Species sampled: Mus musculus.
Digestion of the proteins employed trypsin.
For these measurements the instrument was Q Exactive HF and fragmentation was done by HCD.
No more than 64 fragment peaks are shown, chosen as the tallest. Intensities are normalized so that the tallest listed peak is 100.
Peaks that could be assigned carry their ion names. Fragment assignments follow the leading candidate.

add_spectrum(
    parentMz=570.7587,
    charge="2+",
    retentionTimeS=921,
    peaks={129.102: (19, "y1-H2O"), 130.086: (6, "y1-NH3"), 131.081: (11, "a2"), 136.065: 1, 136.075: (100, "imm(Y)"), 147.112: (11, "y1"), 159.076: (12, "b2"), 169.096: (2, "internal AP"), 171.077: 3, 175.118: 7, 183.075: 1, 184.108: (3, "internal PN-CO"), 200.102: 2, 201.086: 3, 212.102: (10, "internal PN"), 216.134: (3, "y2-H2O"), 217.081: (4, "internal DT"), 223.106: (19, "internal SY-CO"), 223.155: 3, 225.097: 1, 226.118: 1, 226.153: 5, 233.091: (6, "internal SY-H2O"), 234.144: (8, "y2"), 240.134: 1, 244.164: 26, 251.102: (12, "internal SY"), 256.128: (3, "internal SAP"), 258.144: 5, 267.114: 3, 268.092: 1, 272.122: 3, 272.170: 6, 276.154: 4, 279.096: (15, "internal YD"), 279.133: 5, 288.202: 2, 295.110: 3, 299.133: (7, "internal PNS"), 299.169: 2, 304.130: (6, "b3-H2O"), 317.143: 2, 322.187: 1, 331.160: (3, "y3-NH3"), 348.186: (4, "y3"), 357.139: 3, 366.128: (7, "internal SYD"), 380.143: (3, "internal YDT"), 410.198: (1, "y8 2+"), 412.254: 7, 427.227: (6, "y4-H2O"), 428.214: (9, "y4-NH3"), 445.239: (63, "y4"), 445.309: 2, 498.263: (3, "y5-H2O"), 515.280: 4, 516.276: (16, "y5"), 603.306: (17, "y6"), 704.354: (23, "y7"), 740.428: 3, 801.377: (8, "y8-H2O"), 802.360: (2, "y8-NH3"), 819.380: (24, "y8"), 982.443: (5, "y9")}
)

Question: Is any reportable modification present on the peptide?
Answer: No modification to report.

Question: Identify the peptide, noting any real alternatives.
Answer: ASYDTSAPNSK
Confidence in the match: 0.99

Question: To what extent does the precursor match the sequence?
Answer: The m/z should be 570.7620 in theory, so the error is -5.8 ppm.

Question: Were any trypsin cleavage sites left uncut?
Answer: No site was missed.